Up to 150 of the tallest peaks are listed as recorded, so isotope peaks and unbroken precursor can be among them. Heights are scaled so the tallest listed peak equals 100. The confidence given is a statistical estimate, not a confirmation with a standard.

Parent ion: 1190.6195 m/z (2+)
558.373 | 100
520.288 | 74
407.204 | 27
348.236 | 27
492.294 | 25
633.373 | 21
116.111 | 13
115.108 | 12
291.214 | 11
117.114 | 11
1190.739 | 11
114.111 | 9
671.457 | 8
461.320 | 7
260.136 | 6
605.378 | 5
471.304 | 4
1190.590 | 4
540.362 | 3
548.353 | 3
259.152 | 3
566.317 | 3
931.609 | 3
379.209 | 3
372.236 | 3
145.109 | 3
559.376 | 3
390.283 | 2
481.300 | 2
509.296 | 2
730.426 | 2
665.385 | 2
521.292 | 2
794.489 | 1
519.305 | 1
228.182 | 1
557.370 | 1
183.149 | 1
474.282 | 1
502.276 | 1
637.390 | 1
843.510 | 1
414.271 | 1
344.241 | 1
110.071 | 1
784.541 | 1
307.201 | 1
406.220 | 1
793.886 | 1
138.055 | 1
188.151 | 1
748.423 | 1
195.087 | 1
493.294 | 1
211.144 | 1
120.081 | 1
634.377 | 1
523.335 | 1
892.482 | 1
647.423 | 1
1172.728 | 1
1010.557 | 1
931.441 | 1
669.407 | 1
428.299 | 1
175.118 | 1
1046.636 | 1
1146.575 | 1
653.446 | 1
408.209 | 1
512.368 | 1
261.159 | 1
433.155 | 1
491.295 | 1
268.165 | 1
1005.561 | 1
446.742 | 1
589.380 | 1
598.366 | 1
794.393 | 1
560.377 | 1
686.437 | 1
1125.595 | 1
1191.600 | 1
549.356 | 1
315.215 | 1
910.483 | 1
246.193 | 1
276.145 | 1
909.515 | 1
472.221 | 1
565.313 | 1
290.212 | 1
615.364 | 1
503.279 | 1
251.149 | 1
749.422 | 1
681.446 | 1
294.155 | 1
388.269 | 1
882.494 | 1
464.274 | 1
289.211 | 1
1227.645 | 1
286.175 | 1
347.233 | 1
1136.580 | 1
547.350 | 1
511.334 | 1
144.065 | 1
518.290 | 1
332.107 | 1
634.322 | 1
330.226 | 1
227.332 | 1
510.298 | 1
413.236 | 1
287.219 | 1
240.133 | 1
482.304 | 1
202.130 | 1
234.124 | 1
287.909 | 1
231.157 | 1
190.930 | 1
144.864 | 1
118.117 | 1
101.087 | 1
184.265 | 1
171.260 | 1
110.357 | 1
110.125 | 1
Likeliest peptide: (itraq4)-NLHGVTGSLMTDTDFVSAVK(itraq4)
Posterior probability: 90%
Modified residues: an iTRAQ 4-plex tag on the N-terminus and an iTRAQ 4-plex tag on K20 | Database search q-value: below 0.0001 | Source protein: A-kinase anchor protein 3 (Akap3, O88987) | Species: Mus musculus | Measured neutral mass: 2379.224 Da
What each peak is: imm H (110.071), reporter ion (114.111), reporter ion (115.108), reporter ion (116.111), reporter ion (117.114), reporter ion isotope (118.117), imm F (120.081), whole tag (145.109), a1 (231.157), b1 (259.152), y1 (291.214), a2 (344.241), b2 (372.236), y2 (390.283), y3 (461.320), a3 (481.300), a3 isotope (482.304), b3 (509.296), b3 isotope (510.298), y4 (548.353), y4 isotope (549.356), b4 (566.317), a5 (637.390), y5 (647.423), b5 (665.385), b6-H2O (748.423), b6-H2O isotope (749.422), b14²⁺ (793.886), b14²⁺ isotope (794.393), y6 (794.489), a8 (882.494), b8-H2O (892.482), y7 (909.515), b8 (910.483), b9-H2O (1005.561), y8 (1010.557), y9 (1125.595)

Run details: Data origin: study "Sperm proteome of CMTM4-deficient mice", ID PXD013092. The sample was taken from Mus musculus. The sample: material: sperm; itraq mix: Cmtm4 knockout and wild type. Proteins were proteolysed with trypsin. The instrument was Q Exactive.